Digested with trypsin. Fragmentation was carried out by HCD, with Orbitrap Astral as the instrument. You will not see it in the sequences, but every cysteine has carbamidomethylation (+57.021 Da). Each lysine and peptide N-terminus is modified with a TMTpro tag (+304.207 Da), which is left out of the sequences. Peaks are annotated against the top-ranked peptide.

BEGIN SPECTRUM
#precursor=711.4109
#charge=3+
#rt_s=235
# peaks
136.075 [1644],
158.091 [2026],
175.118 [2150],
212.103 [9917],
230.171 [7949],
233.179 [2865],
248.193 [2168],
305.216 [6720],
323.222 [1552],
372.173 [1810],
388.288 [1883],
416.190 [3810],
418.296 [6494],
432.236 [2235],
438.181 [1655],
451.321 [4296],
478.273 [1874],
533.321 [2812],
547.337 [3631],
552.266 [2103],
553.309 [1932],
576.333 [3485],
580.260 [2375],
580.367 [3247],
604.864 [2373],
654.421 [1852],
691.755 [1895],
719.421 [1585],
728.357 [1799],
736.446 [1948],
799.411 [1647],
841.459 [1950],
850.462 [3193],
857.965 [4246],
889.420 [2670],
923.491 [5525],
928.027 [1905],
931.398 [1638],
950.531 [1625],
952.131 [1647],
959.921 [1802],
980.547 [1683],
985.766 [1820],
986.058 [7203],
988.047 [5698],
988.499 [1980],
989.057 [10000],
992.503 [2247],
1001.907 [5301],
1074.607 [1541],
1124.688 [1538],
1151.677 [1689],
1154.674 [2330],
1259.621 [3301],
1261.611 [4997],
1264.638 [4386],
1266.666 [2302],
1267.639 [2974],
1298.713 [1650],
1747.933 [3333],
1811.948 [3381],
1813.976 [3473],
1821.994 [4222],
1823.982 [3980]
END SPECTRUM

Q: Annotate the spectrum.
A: 451.321: y1 +K, 580.367: y2 +E, 923.491: y5 +VED, 857.965: y9^2, 418.296: b1 +I, 547.337: b2 +E, 719.421: b7^2, 841.459: b9^2 +DE

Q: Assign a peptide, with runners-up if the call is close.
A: IEETKVEDEK [almost certain]

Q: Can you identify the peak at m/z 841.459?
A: You are looking at b9^2 at m/z 841.459, which corresponds to the first 9 residues (IEETKVEDE), charge 2+.

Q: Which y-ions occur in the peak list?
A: y1, y2, y5 and y9.